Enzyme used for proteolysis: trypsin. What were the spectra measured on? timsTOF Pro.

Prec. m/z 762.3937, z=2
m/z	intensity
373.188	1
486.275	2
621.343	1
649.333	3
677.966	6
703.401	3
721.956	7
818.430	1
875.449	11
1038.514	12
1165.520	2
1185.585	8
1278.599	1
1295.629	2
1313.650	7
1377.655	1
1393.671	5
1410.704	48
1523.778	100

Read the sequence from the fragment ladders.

Neutral mass 1522.773 Da (precursor m/z 762.3937, 2+).

The y series goes from the C-terminus, and its starting value is water plus a proton (19.018):
y ion 703.401: +684.383 = a gap (residues unknown)
y ion 818.430: +115.029 = D
y ion 875.449: +57.019 = G
y ion 1038.514: +163.065 = Y
y ion 1185.585: +147.071 = F
y ion 1313.650: +128.065 = Q
y ion 1410.704: +97.054 = P
Beyond the last y ion, up to the whole peptide (MH+): 113.08 = L/I

b series (read from the N-terminus; start 1.007, a proton):
b ion 486.275: +485.268 = a gap (residues unknown)
b ion 649.333: +163.058 = Y
b ion 1165.520: +516.187 = a gap (residues unknown)
b ion 1278.599: +113.079 = L/I
b ion 1377.655: +99.056 = V
Mass difference, last b ion to MH+ minus H2O: 128.11 = K

The complement of y 703.401 lies 344.13 from b 1165.520: a gap (residues unknown)

Reading, N- to C-terminus: LPQFYGD<344.13>LVK (unresolved stretches are given as masses). Read L as L or I.

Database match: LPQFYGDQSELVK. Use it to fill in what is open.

344.13 = QSE (calculated 344.133)
The peptide's calculated mass is 1522.767 Da.

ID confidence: 99%
Assignments: [(373.188, "PQF internal"), (486.275, "b4"), (621.343, "a5"), (649.333, "b5"), (703.401, "y6"), (818.430, "y7"), (875.449, "y8"), (1038.514, "y9"), (1165.520, "b10"), (1185.585, "y10"), (1278.599, "b11"), (1295.629, "y11-H2O"), (1313.650, "y11"), (1377.655, "b12"), (1393.671, "y12-NH3"), (1410.704, "y12"), (1523.778, "p")]